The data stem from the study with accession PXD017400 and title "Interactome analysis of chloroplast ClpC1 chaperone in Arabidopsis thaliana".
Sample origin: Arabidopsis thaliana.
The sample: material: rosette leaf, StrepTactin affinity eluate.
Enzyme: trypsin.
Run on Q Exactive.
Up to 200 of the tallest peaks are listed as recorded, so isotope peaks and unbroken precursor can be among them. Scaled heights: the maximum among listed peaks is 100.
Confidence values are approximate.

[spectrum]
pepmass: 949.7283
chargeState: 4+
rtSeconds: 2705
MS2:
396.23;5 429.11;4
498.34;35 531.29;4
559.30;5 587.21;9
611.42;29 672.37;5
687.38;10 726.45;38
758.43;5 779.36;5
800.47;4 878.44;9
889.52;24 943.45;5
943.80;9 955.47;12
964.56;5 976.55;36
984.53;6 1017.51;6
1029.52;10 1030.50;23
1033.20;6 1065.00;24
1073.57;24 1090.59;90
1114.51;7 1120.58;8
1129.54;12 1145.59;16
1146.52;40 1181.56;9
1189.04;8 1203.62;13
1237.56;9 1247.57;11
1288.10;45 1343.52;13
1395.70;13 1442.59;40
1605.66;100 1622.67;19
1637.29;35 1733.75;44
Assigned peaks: y4 498.34; y5 +L 611.42; y6 +D 726.45; y7 +Y 889.52; y8 +S 976.55; y9 +N 1090.59; b5 587.21; b12 1343.52; b13 +V 1442.59; b14 +Y 1605.66; b15 +K 1733.75; b20(2+) 1146.52; y9-NH3 1073.57; y12-H2O(2+) 687.38; b22-H2O(2+) 1237.56; b23-H2O(2+) 1288.10; int(PQLG) 396.23
Possible identities: {"C(+57.02)TDN(-17.03)LDDPSRADVYKPQLGYISTLNSYDLPILR": 0.35}
Neutral mass: 3794.884 Da